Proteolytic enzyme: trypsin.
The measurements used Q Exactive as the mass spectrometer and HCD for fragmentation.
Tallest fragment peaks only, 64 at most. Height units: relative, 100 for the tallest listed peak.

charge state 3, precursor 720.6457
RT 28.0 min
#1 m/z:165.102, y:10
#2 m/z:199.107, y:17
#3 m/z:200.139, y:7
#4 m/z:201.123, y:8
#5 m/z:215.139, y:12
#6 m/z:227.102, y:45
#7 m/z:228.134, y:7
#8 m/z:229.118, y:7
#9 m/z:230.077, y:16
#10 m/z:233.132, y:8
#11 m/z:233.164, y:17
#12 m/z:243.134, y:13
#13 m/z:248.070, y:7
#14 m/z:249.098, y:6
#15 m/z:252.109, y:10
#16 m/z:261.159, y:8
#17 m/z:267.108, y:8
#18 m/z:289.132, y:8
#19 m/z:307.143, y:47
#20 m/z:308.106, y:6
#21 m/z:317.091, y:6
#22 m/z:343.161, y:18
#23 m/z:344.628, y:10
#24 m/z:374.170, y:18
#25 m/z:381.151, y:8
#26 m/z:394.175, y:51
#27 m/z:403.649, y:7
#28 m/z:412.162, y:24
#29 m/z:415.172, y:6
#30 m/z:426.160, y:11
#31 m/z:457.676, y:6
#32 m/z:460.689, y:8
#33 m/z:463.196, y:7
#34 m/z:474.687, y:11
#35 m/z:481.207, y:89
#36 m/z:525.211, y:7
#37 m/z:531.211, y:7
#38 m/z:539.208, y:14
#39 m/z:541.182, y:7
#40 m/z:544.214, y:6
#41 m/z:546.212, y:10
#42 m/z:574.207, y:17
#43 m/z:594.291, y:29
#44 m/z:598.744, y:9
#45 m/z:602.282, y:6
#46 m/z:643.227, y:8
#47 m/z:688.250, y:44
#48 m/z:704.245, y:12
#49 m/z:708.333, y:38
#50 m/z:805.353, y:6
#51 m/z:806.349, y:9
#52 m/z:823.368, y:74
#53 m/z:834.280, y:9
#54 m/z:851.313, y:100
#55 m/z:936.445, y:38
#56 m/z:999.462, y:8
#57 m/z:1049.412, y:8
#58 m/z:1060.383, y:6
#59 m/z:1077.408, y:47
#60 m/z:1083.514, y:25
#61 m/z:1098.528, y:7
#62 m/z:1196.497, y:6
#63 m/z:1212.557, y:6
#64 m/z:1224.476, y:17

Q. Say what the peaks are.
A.
m/z 307.14: y2
m/z 394.18: y3
m/z 481.21: y4
m/z 594.29: y5
m/z 708.33: y6
m/z 823.37: y7
m/z 936.45: y8
m/z 1083.51: y9
m/z 1212.56: y10
m/z 308.11: b2
m/z 574.21: b4
m/z 688.25: b5
m/z 344.63: b5++
m/z 851.31: b6
m/z 426.16: b6++
m/z 474.69: b7++
m/z 1077.41: b8
m/z 539.21: b8++
m/z 1224.48: b9
m/z 463.20: y4-H2O
m/z 289.13: y5-NH3++
m/z 805.35: y7-H2O
m/z 834.28: b6-NH3
m/z 1060.38: b8-NH3
m/z 546.21: a4
m/z 1049.41: a8
m/z 199.11: int PE-CO
m/z 200.14: int NL-CO
m/z 201.12: int LS
m/z 227.10: int PE
m/z 228.13: int NL
m/z 229.12: int LD
m/z 230.08: int DN
m/z 233.16: int FL-CO
m/z 248.07: int SC[+57.0215]
m/z 249.10: int EH-H2O
m/z 252.11: int HN
m/z 261.16: int FL
m/z 267.11: int EH
m/z 343.16: int LDN
m/z 374.17: int PEF
m/z 381.15: int EHN
m/z 415.17: int HNY
m/z 541.18: int C[+57.0215]EHN
m/z 544.21: int EHNY
m/z 602.28: int PEFLD

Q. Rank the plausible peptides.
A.
1. FC[+57.0215]EHNYPEFLDNLSSC[+57.0215]K (confidence 0.99)

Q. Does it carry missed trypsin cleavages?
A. None.